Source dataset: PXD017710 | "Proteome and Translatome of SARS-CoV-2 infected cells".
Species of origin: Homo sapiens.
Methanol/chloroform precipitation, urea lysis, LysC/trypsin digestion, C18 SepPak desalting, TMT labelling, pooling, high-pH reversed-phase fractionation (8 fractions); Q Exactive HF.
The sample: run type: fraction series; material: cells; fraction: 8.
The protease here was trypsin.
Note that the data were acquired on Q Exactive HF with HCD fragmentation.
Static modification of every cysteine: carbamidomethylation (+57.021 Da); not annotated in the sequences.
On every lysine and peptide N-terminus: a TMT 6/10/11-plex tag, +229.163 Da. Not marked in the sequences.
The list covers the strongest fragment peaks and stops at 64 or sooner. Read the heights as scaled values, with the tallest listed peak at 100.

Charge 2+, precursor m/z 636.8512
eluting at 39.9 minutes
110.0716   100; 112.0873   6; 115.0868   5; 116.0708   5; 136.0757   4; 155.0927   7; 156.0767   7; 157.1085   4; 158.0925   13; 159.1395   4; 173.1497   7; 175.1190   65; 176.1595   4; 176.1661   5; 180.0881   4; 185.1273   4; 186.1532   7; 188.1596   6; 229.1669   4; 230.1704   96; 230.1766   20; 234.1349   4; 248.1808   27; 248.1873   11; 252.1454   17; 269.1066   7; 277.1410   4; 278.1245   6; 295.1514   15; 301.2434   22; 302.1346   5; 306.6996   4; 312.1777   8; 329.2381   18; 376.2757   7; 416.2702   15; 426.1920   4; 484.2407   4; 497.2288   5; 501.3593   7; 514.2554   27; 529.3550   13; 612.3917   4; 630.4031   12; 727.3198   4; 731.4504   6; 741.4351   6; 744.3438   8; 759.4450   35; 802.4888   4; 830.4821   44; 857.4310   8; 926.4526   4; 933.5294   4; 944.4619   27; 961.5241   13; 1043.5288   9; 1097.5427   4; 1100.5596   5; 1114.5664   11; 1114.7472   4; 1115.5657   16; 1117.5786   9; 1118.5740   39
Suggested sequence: VSITEAMHR
Estimated confidence: 0.99
Mods: only the fixed ones | Formula: C51[13C]4H94N15[15N]O16S | Cleavages seen: 8 of 8 | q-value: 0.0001 | Species: Homo sapiens | Measured neutral mass: 1271.688 Da | Order taken from the database: none
Assigned peaks: 110.0716 [imm. H], 112.0873 [imm. R-NH3], 157.1085 [y1-H2O], 158.0925 [y1-NH3], 175.1190 [y1], 230.1704 [intact tag], 269.1066 [internal-MH], 295.1514 [y2-NH3], 301.2434 [a1], 302.1346 [internal-TEA], 312.1777 [y2], 329.2381 [b1], 416.2702 [b2], 426.1920 [y3-NH3], 497.2288 [y4-NH3], 501.3593 [a3], 514.2554 [y4], 529.3550 [b3], 612.3917 [b4-H2O], 630.4031 [b4], 727.3198 [y6-NH3], 731.4504 [a5], 741.4351 [b5-H2O], 744.3438 [y6], 759.4450 [b5], 802.4888 [a6], 830.4821 [b6], 857.4310 [y7], 926.4526 [y8-H2O], 933.5294 [a7], 944.4619 [y8], 961.5241 [b7]